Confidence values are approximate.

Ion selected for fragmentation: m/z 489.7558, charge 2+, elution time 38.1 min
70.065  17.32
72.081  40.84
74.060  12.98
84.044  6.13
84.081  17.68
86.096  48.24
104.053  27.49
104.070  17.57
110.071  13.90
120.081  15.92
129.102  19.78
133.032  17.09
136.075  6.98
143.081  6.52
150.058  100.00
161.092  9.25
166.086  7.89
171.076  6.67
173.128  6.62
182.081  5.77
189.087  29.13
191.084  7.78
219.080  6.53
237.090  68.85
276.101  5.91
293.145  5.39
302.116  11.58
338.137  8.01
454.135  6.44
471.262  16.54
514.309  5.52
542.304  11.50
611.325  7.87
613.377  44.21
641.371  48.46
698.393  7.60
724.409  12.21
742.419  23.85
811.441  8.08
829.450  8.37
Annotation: y1 = 150.06 | y2 = 237.09 | y3 = 338.14 | b4 = 471.26 | b5 = 542.30 | b6 = 641.37 | b7 = 742.42 | b8 = 829.45 | y2-18 = 219.08 | b7-18 = 724.41 | b8-18 = 811.44 | a2 = 173.13 | a5 = 514.31 | a6 = 613.38 | int TS-28 = 161.09 | int TS-18 = 171.08 | int TS = 189.09 | immonium V = 72.08 | immonium T = 74.06 | immonium L/I = 86.10 | immonium M = 104.05
Best hit: ISRNAVTSM (very high)
PTMs: none | Elemental formula: C39H71N13O14S | Monoisotopic mass: 977.4964 Da | Explained intensity: 73% | Precursor neutral mass: 977.497 Da | Stretches of unproven order: I1-N4

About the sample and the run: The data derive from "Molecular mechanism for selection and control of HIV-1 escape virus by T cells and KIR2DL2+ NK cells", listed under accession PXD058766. Organisms in this study: Homo sapiens and Human immunodeficiency virus 1. Take into account that no protease digestion was applied to these peptides. The instrument was Q Exactive HF.